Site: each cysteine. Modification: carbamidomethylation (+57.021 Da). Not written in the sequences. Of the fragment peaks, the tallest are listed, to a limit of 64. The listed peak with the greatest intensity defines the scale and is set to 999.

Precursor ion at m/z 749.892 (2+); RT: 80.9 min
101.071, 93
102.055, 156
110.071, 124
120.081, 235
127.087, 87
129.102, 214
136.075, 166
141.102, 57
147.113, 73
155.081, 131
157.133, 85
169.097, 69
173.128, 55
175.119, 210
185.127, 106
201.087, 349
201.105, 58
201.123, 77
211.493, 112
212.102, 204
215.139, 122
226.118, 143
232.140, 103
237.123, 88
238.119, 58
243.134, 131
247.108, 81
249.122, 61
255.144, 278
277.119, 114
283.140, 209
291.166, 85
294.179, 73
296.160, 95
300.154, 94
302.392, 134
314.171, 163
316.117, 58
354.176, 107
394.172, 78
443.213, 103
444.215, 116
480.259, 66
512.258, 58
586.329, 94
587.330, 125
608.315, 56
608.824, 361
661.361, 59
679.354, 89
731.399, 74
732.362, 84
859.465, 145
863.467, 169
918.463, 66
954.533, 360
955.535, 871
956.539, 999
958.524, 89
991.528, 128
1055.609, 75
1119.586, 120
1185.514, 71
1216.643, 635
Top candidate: GPGAPGAQIAAQAFSR [99%]
Monoisotopic mass: 1497.7688 Da; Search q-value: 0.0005; Residues the ladder does not order: G1-P2, G6-A7, I9-A10, A13-S15
Interpreted peaks:
101.071, 93 imm Q
102.055, 156 ?
110.071, 124 ?
120.081, 235 imm F
127.087, 87 a2+
129.102, 214 ?
136.075, 166 ?
141.102, 57 ?
147.113, 73 ?
155.081, 131 b2+
157.133, 85 ?
169.097, 69 ?
173.128, 55 ?
175.119, 210 y1+
185.127, 106 ?
201.087, 349 ?
201.105, 58 ?
201.123, 77 ?
211.493, 112 ?
212.102, 204 b3+
215.139, 122 ?
226.118, 143 internal PGA
232.140, 103 ?
237.123, 88 ?
238.119, 58 ?
243.134, 131 ?
247.108, 81 ?
249.122, 61 ?
255.144, 278 a4+
277.119, 114 ?
283.140, 209 b4+
291.166, 85 ?
294.179, 73 ?
296.160, 95 ?
300.154, 94 ?
302.392, 134 ?
314.171, 163 ?
316.117, 58 ?
354.176, 107 internal PGAQ
394.172, 78 ?
443.213, 103 ?
444.215, 116 ?
480.259, 66 y4+
512.258, 58 ?
586.329, 94 ?
587.330, 125 ?
608.315, 56 y5+
608.824, 361 y12++
661.361, 59 ?
679.354, 89 y6+
731.399, 74 ?
732.362, 84 b9-NH3+
859.465, 145 ?
863.467, 169 y8+
918.463, 66 ?
954.533, 360 ?
955.535, 871 ?
956.539, 999 ?
958.524, 89 ?
991.528, 128 y9+
1055.609, 75 ?
1119.586, 120 y11+
1185.514, 71 ?
1216.643, 635 y12+
Likely also present: ELAEVPASIPVNTR/2 at m/z 748.41, with 243.134 = b2+, 314.171 = b3+, 443.213 = b4+, 586.329 = y5+, 954.533 = y9+

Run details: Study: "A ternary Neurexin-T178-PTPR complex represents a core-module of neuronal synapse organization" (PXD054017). The study's record names Mus musculus and Rattus norvegicus. Sample conditions: material: brain membrane fraction; treatment: none (input membranes); method: Q Exactive HF-X, HCD top25. The sample was digested using trypsin. The technique used to fragment the peptides was HCD.